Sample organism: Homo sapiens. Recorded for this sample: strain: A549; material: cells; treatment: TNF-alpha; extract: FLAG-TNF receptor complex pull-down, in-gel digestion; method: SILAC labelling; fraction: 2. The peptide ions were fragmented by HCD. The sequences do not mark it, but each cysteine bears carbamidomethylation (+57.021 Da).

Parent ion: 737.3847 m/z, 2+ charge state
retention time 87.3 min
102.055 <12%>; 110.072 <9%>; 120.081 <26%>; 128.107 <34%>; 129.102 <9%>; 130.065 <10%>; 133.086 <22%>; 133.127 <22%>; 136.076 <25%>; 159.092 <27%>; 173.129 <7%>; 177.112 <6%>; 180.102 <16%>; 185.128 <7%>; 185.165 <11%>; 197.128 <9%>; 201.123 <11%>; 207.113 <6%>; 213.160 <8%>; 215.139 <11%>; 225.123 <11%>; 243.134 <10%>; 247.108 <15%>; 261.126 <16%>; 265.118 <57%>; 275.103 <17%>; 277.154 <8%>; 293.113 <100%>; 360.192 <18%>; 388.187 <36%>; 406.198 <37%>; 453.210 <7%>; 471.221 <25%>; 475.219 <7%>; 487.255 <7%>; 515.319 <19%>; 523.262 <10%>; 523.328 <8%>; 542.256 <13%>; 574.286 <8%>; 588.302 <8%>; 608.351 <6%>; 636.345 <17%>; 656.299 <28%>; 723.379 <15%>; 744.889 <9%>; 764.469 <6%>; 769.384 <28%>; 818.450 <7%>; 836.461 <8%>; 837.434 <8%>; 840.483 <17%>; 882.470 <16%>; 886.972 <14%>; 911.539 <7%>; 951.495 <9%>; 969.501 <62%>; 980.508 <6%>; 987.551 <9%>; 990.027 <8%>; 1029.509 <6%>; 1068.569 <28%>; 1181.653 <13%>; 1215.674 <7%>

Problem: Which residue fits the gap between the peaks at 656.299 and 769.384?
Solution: They sit 113.085 apart, and that matches leucine or isoleucine (L/I) (residue mass 113.084).

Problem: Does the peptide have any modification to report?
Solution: No, none to report.

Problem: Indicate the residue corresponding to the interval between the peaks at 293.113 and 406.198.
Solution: A difference of 113.085 is observed; it matches leucine or isoleucine (L/I), residue mass 113.084.

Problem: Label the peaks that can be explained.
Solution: 293.113: b2; 969.501: y9; 265.118: a2; 406.198: b3; 388.187: b3-H2O; 769.384: y7; 1068.569: y10; 656.299: y6; 471.221: y4; 136.076: imm Y; 275.103: b2-H2O; 882.470: y8; 1181.653: y11; 542.256: y5; 102.055: a1; 185.165: int LV-CO; 201.123: int SL; 951.495: y9-H2O; 110.072: imm H; 574.286: b5-H2O; 213.160: int LV; 277.154: int YL; 487.255: b4-H2O; 453.210: y4-H2O; 173.129: int SL-CO

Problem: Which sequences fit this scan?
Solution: EYLVSLINAHSLD (prob. 99%)

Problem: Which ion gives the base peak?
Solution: m/z 293.113 = b2; the first 2 residues (EY), charge 1+.

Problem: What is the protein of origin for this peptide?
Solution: E3 ubiquitin-protein ligase RNF31 (RNF31, Q96EP0), residues 1004 to 1016.

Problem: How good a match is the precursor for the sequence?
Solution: Computed m/z 737.3828, giving +2.5 ppm error.

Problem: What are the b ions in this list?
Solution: b2 and b3.